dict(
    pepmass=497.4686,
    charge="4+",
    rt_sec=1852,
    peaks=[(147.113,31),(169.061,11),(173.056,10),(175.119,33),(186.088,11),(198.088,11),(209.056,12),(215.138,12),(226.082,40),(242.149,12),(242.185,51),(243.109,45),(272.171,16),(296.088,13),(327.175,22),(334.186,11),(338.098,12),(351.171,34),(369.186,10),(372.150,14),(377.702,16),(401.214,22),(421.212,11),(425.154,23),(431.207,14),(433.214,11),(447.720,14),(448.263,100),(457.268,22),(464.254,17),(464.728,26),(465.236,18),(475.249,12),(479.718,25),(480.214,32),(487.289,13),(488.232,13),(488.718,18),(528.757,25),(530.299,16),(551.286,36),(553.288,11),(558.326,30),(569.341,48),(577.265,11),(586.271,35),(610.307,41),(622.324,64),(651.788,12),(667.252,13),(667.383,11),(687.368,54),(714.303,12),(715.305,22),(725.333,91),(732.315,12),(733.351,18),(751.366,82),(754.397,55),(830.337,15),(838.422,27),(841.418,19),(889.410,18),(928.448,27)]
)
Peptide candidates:
* GQGPDETMDGASGENEHKK (90%)
PTMs: none; Formula: C78H123N25O34S; Calculated mass: 1985.8385 Da; Error: +3.4 ppm; Explained intensity: 19%; Cleavages seen: 8 of 18; From protein: Inositol 1,4,5-trisphosphate-gated calcium channel ITPR1 (ITPR1, Q14643); Position in protein: 1146-1164; Taxon: Homo sapiens
Interpreted peaks:
- y1, 147.113
- y7, 841.418
- y7^2+, 421.212
- y8, 928.448
- y8^2+, 464.728
- y10^2+, 528.757
- y11^2+, 586.271
- y12^2+, 651.788
- b2, 186.088
- b3, 243.109
- y11-18^2+, 577.265
- b2-17, 169.061
- b3-17, 226.082

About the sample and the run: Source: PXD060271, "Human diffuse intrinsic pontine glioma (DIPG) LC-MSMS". The sample was sourced from Homo sapiens. Digestion: trypsin. The instrument was Q Exactive HF, and the fragmentation method was HCD.